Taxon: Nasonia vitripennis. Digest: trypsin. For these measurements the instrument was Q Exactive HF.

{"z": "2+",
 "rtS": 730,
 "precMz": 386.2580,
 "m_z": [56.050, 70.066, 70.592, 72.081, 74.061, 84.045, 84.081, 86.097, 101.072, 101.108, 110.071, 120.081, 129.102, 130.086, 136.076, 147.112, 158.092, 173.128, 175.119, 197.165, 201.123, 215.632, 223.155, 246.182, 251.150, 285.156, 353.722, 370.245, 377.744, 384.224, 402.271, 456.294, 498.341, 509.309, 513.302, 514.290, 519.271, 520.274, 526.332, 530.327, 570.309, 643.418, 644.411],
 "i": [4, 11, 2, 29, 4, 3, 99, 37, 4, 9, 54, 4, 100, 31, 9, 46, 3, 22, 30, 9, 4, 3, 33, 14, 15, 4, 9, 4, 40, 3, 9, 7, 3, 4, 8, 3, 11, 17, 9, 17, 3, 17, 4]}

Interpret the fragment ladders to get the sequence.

The precursor's neutral mass is 770.501 Da, given m/z 386.2580 and charge 2+.

y ladder, read from the C-terminal end, beginning with water plus a proton (19.018):
y1 147.112: +128.094 = K
y2 246.182: +99.070 = V
y? 402.271: +156.089 = maybe R, or G + V; order not shown
y? 530.327: +128.056 = Q
y? 643.418: +113.091 = L/I
From: last y ion; to: whole peptide (MH+); difference: 128.09 = K

b ladder, starting at 1.007 for a proton, read from the N-terminus:
b? 370.245: +369.238 = a gap, not read here
b? 526.332: +156.087 = maybe R, or G + V; order not shown
From: last b ion; to: whole peptide (MH+ - H2O); difference: 227.17 = maybe K + V; order not shown

Result: KLQ{156.087}VK, incomplete where a mass is shown. Each L may be isoleucine.

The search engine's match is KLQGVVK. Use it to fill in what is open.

156.087 = GV (calculated 156.090)
The whole peptide comes to 770.501 Da, against 770.501 measured.

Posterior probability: 99%
Peak labels: 72.081 immonium V, 84.045 immonium Q-NH3, 84.081 immonium K-NH3, 86.097 immonium L/I, 101.072 immonium Q, 101.108 a1, 129.102 y1-H2O, 130.086 y1-NH3, 147.112 y1, 246.182 y2, 285.156 internal QGV, 370.245 b3, 377.744 precursor-NH3^2+, 384.224 internal QGVV, 402.271 y4, 498.341 a5, 509.309 b5-NH3, 513.302 y5-NH3, 526.332 b5, 530.327 y5, 643.418 y6